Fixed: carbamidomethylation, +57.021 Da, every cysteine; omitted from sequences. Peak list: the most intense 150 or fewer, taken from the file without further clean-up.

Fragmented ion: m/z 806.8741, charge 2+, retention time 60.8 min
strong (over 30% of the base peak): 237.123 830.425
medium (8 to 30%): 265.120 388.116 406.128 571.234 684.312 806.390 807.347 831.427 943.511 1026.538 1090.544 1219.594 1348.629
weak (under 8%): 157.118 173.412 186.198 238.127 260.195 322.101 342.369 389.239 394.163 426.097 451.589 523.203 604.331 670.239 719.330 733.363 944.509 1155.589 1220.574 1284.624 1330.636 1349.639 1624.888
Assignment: TYEEM[Oxidation]LPENTEIK
Confidence in the match: 0.99
Lower-ranked matches: none close
Taxon: Ramazzottius varieornatus
Measured neutral mass: 1611.734 Da
Stretches of unproven order: T1-Y2, P7-E8, N9-T10, I12-K13
What each peak is:
mz,ion
260.195,y2+ +IK
389.239,y3+ +E
604.331,y5+ +NT
830.425,y7+ +PE
943.511,y8+ +L
1090.544,y9+ +M[Oxidation]
1219.594,y10+ +E
1348.629,y11+ +E
265.120,b2+ +TY
394.163,b3+ +E
523.203,b4+ +E
670.239,b5+ +M[Oxidation]
1155.589,y10-CH4SO+
1284.624,y11-CH4SO+
237.123,a2+
388.116,internal-EEM[Oxidation]-H2O
406.128,internal-EEM[Oxidation]
571.234,internal-PENTE
238.127,a2+ isotope
831.427,y7+ isotope
944.509,y8+ isotope
1349.639,y11+ isotope

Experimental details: Species listed for the study: Ramazzottius varieornatus and Hypsibius exemplaris. The sample: material: storage cells; treatment: starved 48 h. Digest: trypsin. Spectra from Orbitrap Exploris 480, fragmentation method HCD.